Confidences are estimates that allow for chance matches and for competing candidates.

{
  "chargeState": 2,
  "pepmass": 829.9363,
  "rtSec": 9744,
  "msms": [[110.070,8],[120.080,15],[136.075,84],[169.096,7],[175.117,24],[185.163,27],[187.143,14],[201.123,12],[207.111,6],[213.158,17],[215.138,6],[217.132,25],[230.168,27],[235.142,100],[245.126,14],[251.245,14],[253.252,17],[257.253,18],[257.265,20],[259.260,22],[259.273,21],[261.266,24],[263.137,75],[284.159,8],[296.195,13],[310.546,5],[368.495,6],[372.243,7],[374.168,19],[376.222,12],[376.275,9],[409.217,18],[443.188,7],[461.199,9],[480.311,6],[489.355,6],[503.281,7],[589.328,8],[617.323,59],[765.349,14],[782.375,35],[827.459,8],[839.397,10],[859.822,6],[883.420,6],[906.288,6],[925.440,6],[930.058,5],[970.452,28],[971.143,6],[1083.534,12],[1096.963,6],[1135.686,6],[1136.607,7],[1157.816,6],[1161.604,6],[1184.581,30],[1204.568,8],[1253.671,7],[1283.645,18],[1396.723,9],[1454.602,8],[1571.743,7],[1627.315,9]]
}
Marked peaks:
175.12	y1
409.22	y3
782.38	y6
883.42	y7
970.45	y8
1083.53	y9
1184.58	y10
1283.65	y11
1396.72	y12
263.14	b2
376.22	b3
765.35	y6-NH3
245.13	b2-H2O
235.14	a2
185.16	internal-VL-CO
187.14	internal-TL-CO
201.12	internal-VT
213.16	internal-VL
215.14	internal-TL
374.17	internal-PFE
461.20	internal-PFES
120.08	immonium F
136.08	immonium Y
ID: YVLVTLSTPFESFR
Match probability: 99%
Runners-up: none
Formula: C79H119N17O22
Calculated monoisotopic mass: 1657.8716 Da
Precursor mass error: -8.1 ppm
Matched intensity: 56%
Bonds covered: 9 of 13
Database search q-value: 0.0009
Observed mass: 1657.858 Da

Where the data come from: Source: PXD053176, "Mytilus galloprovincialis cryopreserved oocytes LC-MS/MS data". Species sampled: Mytilus galloprovincialis. Conditions of this sample: material: oocytes; multiplexed conditions: seawater control, DMSO 1.5 M, ethylene glycol 1.5 M, each cryoprotectant with flash freezing or monitored slow freezing; fraction: 7. Cleaved with trypsin. The mass spectrometer used for acquisition was LTQ Orbitrap Elite.